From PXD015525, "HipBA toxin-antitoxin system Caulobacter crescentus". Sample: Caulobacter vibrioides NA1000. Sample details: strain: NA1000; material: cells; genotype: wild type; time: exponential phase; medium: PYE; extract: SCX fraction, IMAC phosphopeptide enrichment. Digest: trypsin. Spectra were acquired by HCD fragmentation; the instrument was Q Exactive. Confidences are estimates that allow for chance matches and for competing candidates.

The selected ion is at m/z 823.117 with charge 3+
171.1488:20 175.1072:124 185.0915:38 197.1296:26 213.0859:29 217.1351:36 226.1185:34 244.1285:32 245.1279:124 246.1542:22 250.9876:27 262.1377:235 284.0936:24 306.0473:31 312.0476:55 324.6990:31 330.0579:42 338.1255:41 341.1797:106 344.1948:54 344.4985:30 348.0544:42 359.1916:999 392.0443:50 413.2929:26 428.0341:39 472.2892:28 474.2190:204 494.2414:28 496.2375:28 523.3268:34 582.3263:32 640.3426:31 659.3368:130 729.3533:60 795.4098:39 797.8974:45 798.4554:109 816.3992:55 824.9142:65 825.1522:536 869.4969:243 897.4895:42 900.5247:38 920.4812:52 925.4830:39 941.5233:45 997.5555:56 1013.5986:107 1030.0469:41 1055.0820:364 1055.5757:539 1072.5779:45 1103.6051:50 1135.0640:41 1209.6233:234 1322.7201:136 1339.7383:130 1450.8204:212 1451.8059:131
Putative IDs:
#1 AVRPVFQAPAGDLKPFVSIDPSK[+27.9949], probable, 90%
Modifications: formylation on K23; Chemical formula: C114H179N29O32; Backbone bonds with an ion: 12 of 22; Source protein: Homoserine dehydrogenase (CCNA_01447, A0A0H3C7Y3); Organism: Caulobacter vibrioides; Precursor neutral mass: 2466.329 Da
Peaks accounted for: 175.1072 [y1], 262.1377 [y2], 359.1916 [y3], 474.2190 [y4], 920.4812 [y8], 523.3268 [b5], 798.4554 [b7], 869.4969 [b8], 1209.6233 [b12], 1322.7201 [b13], 1450.8204 [b14], 897.4895 [b17 2+], 997.5555 [b19 2+], 1055.0820 [b20 2+], 1103.6051 [b21 2+], 244.1285 [y2-H2O], 341.1797 [y3-H2O], 185.0915 [internal PS], 197.1296 [internal PV], 213.0859 [internal DP], 217.1351 [internal PF-CO], 226.1185 [internal PAG], 245.1279 [internal PF], 344.1948 [internal PVF], 472.2892 [internal KPFV], 582.3263 [internal PAGDLK], 640.3426 [internal PVFQAP], 659.3368 [internal PFVSID], 1055.5757 [b20 2+ 13C]